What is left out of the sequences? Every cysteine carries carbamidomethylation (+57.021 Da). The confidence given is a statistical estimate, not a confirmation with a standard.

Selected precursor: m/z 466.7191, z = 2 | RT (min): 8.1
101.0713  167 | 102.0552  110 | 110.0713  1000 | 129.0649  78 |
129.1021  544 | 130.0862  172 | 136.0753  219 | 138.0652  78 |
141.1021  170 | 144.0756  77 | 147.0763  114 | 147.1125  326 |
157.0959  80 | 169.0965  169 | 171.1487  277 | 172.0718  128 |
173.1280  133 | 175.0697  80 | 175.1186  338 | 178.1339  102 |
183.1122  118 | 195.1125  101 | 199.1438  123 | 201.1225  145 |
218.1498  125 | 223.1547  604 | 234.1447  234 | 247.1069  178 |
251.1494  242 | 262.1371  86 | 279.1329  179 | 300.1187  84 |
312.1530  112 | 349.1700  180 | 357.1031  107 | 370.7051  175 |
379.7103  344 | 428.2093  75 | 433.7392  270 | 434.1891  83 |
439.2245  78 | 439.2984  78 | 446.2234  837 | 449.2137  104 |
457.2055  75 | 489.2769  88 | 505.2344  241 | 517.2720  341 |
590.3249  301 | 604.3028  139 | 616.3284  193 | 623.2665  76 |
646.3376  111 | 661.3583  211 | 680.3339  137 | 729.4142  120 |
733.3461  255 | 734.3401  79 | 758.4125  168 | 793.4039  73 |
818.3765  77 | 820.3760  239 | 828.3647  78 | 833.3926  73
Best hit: NGDSIPSDK (prob. 99%)
Elemental formula: C37H61N11O17; Theoretical neutral mass: 931.4247 Da; Matched intensity: 22%; Bond coverage: 7 of 8; Residues whose order the peaks leave open: S4-I5
Peaks accounted for: 129.1021 is y1-H2O, 130.0862 is y1-NH3, 144.0756 is a2, 147.1125 is y1, 172.0718 is b2, 262.1371 is y2, 349.1700 is y3, 357.1031 is b4-NH3, 428.2093 is y4-H2O, 446.2234 is y4, 646.3376 is y6, 818.3765 is y8

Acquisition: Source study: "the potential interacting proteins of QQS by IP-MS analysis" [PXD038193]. The biological source of the sample is Arabidopsis thaliana. Sample conditions: material: anthers; time: flower stage 12-15; genotype: wild type; extract: anti-FLAG immunoprecipitation. Digested with trypsin. The instrument in this experiment was LTQ; ions were fragmented by HCD.